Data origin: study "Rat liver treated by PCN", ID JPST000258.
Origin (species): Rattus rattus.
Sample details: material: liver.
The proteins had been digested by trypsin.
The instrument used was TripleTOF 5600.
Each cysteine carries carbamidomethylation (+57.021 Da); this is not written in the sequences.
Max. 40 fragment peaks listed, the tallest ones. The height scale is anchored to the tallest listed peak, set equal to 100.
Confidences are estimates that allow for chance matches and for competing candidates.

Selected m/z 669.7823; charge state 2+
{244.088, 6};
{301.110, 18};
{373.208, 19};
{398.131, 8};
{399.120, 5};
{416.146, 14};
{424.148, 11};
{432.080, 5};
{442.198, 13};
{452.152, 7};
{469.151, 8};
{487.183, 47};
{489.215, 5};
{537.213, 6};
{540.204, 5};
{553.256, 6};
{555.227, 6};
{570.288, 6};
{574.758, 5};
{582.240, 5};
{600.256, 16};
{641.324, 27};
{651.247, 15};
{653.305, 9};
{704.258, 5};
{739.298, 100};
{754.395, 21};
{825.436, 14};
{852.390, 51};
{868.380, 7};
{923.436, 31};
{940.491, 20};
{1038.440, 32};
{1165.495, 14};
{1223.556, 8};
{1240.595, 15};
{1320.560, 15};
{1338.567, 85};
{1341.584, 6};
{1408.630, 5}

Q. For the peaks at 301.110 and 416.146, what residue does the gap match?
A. Gap: 115.036 | Match: aspartate (D) | Residue mass: 115.027

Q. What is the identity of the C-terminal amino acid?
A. Lysine, i.e. K.

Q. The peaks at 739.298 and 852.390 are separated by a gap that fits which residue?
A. The residue mass of leucine or isoleucine (L/I) is 113.084, which matches the gap of 113.092.

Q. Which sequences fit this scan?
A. DGQDAIAQS(+79.97)PEK [high, 99%]

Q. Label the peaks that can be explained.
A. 739.298 y6; 852.390 y7; 487.183 b5; 1038.440 y9; 923.436 y8; 641.324 y6-H3PO4; 754.395 y7-H3PO4; 940.491 y9-H3PO4; 373.208 y3; 301.110 b3; 600.256 b6; 651.247 y5-NH3; 825.436 y8-H3PO4; 416.146 b4; 398.131 b4-H2O; 868.380 b9-H3PO4; 570.288 y5-H3PO4; 399.120 b4-NH3; 540.204 y4; 574.758 y10-H2O++